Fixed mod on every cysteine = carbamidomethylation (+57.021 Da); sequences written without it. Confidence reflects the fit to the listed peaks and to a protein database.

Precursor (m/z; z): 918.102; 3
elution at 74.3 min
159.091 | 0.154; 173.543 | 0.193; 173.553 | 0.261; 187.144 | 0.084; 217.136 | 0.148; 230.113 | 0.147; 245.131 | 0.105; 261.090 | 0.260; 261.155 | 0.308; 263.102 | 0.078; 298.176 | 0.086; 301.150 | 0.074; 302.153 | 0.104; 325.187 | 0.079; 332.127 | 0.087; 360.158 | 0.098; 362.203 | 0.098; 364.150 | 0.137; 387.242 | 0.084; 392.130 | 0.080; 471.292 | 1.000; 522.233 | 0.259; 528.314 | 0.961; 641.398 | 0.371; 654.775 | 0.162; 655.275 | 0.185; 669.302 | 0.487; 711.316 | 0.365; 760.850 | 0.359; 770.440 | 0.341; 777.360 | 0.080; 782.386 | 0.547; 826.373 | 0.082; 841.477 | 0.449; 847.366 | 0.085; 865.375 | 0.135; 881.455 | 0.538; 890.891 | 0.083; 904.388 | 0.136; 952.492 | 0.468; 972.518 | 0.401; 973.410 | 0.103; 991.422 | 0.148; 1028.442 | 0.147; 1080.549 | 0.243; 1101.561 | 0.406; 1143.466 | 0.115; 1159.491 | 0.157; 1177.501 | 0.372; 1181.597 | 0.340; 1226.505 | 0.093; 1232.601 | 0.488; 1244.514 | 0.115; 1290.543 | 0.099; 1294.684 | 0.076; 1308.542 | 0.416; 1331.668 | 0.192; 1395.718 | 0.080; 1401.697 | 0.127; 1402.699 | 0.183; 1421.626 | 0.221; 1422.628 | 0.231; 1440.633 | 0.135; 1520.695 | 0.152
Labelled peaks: 261.16 is y2 +NK | 471.29 is y4 +PL | 528.31 is y5 +G | 641.40 is y6 +L | 770.44 is y7 +E | 841.48 is y8 +A | 972.52 is y9 +M | 1101.56 is y10 +E | 1232.60 is y11 +M | 1331.67 is y12 +V | 245.13 is b2 +MI | 302.15 is b3 +G | 904.39 is b8 | 991.42 is b9 +S | 1177.50 is b10 +W | 1308.54 is b11 +M | 1421.63 is b12 +L | 1520.70 is b13 +V | 973.41 is b9-18 | 1159.49 is b10-18 | 217.14 is a2 | 261.09 is internal ME | 325.19 is internal PLN | 332.13 is internal EMA | 360.16 is internal VME | 392.13 is internal MEM | 159.09 is imm. W | 1422.63 is b12+i
Suggested sequence: MIGICEAESWMLVMEMAELGPLNK [very high]
Modified residues: only the fixed ones; Cleavages seen: 16 of 23; Source protein: Tyrosine-protein kinase SYK (Syk, P48025); Protein's organism: Mus musculus; Neutral mass: 2751.284 Da

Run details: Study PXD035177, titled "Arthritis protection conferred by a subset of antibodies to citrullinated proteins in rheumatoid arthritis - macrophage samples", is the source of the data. The sample is from Mus musculus. Proteolytic enzyme: trypsin. Spectra were acquired by HCD fragmentation; the instrument was Orbitrap Fusion Lumos.